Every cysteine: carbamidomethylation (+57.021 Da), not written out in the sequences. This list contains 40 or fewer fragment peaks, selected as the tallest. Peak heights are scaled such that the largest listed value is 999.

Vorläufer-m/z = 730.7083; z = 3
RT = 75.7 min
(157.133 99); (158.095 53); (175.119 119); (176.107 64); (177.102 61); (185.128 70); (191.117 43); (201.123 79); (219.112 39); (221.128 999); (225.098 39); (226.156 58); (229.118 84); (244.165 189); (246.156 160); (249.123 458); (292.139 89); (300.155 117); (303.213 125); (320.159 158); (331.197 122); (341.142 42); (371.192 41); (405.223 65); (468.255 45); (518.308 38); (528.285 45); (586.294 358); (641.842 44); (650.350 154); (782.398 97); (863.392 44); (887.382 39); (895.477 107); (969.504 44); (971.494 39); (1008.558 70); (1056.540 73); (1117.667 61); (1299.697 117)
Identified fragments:
m/z 157.13: AL-28 internal
m/z 185.13: AL internal
m/z 191.12: FA-28 internal
m/z 201.12: LD-28 internal
m/z 219.11: FA internal
m/z 221.13: a2
m/z 225.10: HS internal
m/z 226.16: y2-18
m/z 229.12: LD internal
m/z 244.17: y2
m/z 249.12: b2
m/z 292.14: PGH internal
m/z 300.16: ALD internal
m/z 320.16: b3
m/z 331.20: y3
m/z 405.22: PGHI internal
m/z 468.26: y4
m/z 518.31: PGHIL internal
m/z 641.84: y11-17^2
m/z 650.35: y11^2
m/z 782.40: y6
m/z 895.48: y7
m/z 971.49: y17^2
m/z 1008.56: y8
m/z 1299.70: y11
ID: TFALDLN[Deamidated]DPGHILWQHSPK (confidence 0.70) or TFALDLNDPGHILWQHSPK selected as M+1 (confidence 0.25)
The extra dalton could be deamidation or an isotope peak.
Protein match: Methanol dehydrogenase (Cytochrome) large subunit apoprotein (SAMN04488557_2193, A0A1I7NHC5)
Position in protein: 107-125

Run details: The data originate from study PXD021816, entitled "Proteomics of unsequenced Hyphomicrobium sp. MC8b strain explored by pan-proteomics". Sample: Hyphomicrobium sp. MC8b. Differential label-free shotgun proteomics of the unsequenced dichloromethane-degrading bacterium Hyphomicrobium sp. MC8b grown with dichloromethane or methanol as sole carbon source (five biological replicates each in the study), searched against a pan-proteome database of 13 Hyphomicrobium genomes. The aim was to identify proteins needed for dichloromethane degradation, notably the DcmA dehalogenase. Recorded for this sample: strain: MC8b; material: cells; medium: mineral minimal medium; time: exponential phase; genome: PRJEB40967. Protease: trypsin. The data come from Q Exactive HF.